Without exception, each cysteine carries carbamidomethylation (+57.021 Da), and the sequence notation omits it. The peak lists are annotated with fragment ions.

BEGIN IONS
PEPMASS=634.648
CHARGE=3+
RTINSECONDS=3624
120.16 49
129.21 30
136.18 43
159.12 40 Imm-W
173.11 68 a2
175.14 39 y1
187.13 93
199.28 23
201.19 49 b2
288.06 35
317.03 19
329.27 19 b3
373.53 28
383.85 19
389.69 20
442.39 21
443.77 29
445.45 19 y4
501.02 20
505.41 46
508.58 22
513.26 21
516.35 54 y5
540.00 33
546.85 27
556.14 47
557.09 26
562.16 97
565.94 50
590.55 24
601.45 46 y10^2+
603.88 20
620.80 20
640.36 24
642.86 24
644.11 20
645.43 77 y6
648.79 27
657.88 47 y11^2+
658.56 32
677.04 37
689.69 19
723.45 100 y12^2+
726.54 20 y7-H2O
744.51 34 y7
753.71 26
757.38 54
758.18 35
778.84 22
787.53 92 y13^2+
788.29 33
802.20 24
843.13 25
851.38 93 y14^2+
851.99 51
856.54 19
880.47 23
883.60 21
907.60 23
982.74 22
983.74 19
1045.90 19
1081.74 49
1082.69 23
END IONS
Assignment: AEQQMIRDWVEAQAAR
Assignment confidence: firm, 99%
Modified residues: none
Elemental formula: C80H128N26O26S
Bond coverage: 10 of 15

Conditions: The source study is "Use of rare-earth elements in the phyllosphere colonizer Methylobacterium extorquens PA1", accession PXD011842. The material is from Methylorubrum extorquens PA1. Sample details: strain: PA1; material: bacterial cells. Cleaved with trypsin. Mass spectrometer Orbitrap Fusion, fragmentation HCD. Fragments were measured at unit resolution, so match them within 0.5 m/z.